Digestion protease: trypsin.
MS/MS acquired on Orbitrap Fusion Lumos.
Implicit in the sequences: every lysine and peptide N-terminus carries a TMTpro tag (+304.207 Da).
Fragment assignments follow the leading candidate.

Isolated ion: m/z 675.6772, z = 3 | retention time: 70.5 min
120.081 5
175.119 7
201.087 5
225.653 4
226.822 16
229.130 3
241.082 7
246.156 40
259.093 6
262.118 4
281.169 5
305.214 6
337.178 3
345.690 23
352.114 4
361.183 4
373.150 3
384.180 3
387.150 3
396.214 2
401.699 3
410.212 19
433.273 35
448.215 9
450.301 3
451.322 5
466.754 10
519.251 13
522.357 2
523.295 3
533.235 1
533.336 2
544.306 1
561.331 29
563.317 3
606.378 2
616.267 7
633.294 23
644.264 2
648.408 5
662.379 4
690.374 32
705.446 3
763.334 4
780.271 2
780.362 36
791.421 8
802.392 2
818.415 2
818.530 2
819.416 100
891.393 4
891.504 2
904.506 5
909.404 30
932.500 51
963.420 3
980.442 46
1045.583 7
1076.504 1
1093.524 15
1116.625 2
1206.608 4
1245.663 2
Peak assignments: 175.119 = y(1)+, 246.156 = y(2)+, 361.183 = y(3)+, 448.215 = y(4)+, 519.251 = y(5)+, 633.294 = y(6)+, 780.362 = y(7)+, 909.404 = y(8)+, 980.442 = y(9)+, 1093.524 = y(10)+, 1206.608 = y(11)+, 433.273 = b(1)+, 561.331 = b(2)+, 690.374 = b(3)+, 819.416 = b(4)+, 932.500 = b(5)+, 1045.583 = b(6)+, 1116.625 = b(7)+, 1245.663 = b(8)+, 229.130 = y(2)-NH3+, 616.267 = y(6)-NH3+, 763.334 = y(7)-NH3+, 891.393 = y(8)-H2O+, 963.420 = y(9)-NH3+, 1076.504 = y(10)-NH3+, 544.306 = b(2)-NH3+, 802.392 = b(4)-NH3+, 533.336 = a(2)+, 662.379 = a(3)+, 791.421 = a(4)+, 904.506 = a(5)+, 201.087 = internal AE, 241.082 = internal EE-H2O, 259.093 = internal EE, 262.118 = internal FN, 387.150 = internal QEE, 120.081 = imm. F, 305.214 = tag ion
Proposed sequence: QQEELLAEFNASDAR
Conf.: 99%
Alternatives: none
PTMs: only the fixed ones
Formula: C80[13C]7H138N22[15N]2O31
Monoisotopic mass: 2024.0135 Da
Explained intensity: 81%
Bond coverage: 14 of 14
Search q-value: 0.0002
Neutral mass: 2024.010 Da
Residues whose order the peaks leave open: none